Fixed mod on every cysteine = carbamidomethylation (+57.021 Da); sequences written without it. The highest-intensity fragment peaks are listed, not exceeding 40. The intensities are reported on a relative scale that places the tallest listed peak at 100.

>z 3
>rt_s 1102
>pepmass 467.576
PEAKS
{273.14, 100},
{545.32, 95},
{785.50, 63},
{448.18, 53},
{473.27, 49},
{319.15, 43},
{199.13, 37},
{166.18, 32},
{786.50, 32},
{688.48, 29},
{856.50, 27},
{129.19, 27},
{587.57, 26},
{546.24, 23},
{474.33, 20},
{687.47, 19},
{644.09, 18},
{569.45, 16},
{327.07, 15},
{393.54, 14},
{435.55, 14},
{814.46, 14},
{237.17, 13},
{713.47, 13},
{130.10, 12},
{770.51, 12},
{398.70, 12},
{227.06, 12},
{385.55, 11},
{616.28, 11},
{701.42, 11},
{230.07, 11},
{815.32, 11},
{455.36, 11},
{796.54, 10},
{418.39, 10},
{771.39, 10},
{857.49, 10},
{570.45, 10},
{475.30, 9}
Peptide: LARVETDAPEGSR
Certainty: almost certain, 99%
PTMs: none
Theoretical neutral mass: 1399.7056 Da
Explained intensity: 50%
Bond coverage: 5 of 12
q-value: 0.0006
From protein: Beta sliding clamp (BK022_04225, A0A1S1P3S5)
Assignments: 273.14 [y5^2], 319.15 [y3], 393.54 [b7^2], 448.18 [y4], 545.32 [y5], 546.24 [y5 iso1], 569.45 [b5], 616.28 [y6], 785.50 [b7], 786.50 [b7 iso1], 856.50 [b8], 857.49 [b8 iso1]

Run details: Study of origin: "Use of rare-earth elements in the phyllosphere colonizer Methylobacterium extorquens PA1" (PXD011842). The sample is from Methylorubrum extorquens PA1. Conditions of this sample: strain: PA1; material: bacterial cells. Peptides were produced with trypsin as the protease. Instrument: Orbitrap Fusion, HCD. The fragment scans are low resolution (about ±0.5 m/z).